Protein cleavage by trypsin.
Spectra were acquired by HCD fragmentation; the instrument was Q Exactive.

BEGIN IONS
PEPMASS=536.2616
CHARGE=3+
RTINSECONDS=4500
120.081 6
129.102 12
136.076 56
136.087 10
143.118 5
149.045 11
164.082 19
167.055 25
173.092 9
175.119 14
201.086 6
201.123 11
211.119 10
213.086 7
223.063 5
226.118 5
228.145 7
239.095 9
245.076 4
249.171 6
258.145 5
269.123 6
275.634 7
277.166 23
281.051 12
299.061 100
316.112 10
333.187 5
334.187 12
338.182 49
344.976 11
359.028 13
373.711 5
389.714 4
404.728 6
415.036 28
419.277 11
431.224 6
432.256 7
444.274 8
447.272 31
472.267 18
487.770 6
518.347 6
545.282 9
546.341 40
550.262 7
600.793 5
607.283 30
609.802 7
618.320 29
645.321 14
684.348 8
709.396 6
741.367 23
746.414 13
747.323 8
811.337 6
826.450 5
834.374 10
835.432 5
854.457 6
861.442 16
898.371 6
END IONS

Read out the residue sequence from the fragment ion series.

Precursor m/z 536.2616 at 3+ works out to 1605.763 Da neutral mass.

y ladder, starting at 19.018 for water plus a proton, read from the C-terminus:
y1 175.119: +156.101 = R
y2 338.182: +163.063 = Y
y4 550.262: +212.080 = a gap that could be D + P
y5 607.283: +57.021 = G
y7 811.337: +204.054 = a gap that could be G + M(+15.99)
y8 898.371: +87.034 = S
What remains between the final y ion and the whole peptide (MH+)? 708.40 = an unresolved gap

b ions read from the N-terminal end; the starting point is a proton (1.007):
b1 164.082: +163.075 = a mass that would fit Y
b2 277.166: +113.084 = L/I
b3 334.187: +57.021 = G
b4 447.272: +113.085 = L/I
b5 546.341: +99.069 = V
b6 709.396: +163.055 = Y

What the steps support is <gap 163.075>LGLVYS<gap 204.054>G<gap 212.080>YR; they leave the rest open. Leu and Ile weigh the same, so both are written L.

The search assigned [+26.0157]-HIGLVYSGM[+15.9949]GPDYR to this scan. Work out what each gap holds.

The gap of 163.075 is [+26.0157]-H, calculated 163.075.
The gap of 204.054 is GM[+15.9949], calculated 204.057.
The gap of 212.080 is PD, calculated 212.080.
Total: 1605.761 Da calculated, 1605.763 Da from the precursor.

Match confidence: high
Explained peaks: 136.076 immonium Y, 136.087 a1, 164.082 b1, 175.119 y1, 249.171 a2, 275.634 y4++, 277.166 b2, 334.187 b3, 338.182 y2, 389.714 b7-H2O++, 419.277 a4, 447.272 b4, 518.347 a5, 546.341 b5, 550.262 y4, 607.283 y5, 709.396 b6, 811.337 y7, 834.374 y8-CH4SO, 898.371 y8